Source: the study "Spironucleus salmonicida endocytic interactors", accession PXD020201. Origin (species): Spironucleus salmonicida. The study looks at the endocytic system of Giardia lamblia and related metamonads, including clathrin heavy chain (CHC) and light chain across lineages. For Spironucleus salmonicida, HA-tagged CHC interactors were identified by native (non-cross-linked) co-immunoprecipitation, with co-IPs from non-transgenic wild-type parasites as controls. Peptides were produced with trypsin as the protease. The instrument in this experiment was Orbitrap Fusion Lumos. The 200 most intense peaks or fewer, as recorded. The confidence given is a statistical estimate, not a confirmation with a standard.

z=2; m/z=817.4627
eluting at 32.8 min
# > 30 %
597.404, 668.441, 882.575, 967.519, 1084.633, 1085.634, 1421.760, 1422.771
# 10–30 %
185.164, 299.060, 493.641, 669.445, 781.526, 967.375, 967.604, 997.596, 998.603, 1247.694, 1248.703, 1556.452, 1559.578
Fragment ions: 597.404: y5, 668.441: y6, 781.526: y7, 882.575: y8, 997.596: y9, 1084.633: y10, 1247.694: y11, 1421.760: y13, 185.164: a2, 669.445: y6 isotope, 998.603: y9 isotope, 1085.634: y10 isotope, 1248.703: y11 isotope, 1422.771: y13 isotope
Putative peptide: VISSYSDTLAPLIVR (99%)
Error: +1.3 ppm
Backbone bonds with an ion: 8 of 14
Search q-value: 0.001